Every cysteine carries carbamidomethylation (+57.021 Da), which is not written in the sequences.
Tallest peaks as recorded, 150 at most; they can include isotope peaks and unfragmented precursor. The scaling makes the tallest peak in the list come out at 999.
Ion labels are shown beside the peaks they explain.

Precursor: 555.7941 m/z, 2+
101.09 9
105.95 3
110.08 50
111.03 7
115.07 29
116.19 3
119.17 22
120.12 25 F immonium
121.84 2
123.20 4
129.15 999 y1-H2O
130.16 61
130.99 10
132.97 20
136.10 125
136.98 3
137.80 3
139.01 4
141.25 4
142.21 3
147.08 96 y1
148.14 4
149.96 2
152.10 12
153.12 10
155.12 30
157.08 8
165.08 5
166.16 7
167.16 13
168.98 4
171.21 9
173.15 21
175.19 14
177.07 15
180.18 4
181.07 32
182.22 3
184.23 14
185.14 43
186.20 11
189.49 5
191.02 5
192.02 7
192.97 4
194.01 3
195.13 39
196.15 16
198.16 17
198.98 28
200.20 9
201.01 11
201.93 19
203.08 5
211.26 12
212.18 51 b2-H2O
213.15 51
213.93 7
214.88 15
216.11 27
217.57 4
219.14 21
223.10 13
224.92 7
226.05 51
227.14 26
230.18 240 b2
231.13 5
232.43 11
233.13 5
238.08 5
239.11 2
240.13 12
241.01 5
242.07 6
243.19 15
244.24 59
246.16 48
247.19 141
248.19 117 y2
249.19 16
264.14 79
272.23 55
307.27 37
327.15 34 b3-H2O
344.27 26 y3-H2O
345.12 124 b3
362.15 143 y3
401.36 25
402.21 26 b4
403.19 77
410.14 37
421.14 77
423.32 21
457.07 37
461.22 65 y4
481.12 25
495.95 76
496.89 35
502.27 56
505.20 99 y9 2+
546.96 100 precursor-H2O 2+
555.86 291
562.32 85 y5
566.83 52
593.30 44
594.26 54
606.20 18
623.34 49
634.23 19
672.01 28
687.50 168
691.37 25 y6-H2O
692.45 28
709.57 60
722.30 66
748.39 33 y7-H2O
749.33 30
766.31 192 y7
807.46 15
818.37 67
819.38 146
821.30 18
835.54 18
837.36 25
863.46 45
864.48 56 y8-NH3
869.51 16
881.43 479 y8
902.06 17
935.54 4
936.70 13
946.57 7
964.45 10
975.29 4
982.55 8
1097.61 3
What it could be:
1. TKDGFTVNTK (confidence 0.99)
Calculated monoisotopic mass: 1109.5717 Da
Error: +1.8 ppm
Intensity explained: 48%
Bond coverage: 9 of 9
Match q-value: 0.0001
Measured neutral mass: 1109.574 Da
Residues whose order the peaks leave open: none

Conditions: Proteins were digested with trypsin. Measured on Orbitrap Fusion Lumos. MS2 resolution: low (0.5 m/z tolerance).